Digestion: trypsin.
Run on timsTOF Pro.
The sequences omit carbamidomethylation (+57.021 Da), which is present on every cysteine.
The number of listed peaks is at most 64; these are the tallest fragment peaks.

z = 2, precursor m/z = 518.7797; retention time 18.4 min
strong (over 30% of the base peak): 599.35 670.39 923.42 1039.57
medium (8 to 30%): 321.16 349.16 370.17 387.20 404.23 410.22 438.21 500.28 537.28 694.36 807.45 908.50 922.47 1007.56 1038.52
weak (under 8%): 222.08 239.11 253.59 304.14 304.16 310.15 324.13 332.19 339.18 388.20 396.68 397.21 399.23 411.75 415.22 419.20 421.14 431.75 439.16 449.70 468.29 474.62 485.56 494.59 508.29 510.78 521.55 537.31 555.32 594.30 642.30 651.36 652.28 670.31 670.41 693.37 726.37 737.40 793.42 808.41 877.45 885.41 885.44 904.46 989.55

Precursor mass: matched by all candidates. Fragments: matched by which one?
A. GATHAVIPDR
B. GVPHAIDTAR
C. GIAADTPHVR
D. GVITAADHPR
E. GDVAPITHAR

(A)

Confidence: 0.99
Annotation: internal TH (239.11), internal ATH (310.15), b4-H2O (349.16), y3-NH3 (370.17), y3 (387.20), y7(2+) (404.23), a5 (410.22), b5 (438.21), y4 (500.28), b6 (537.28), y5 (599.35), y6 (670.39), y7 (807.45), y8 (908.50)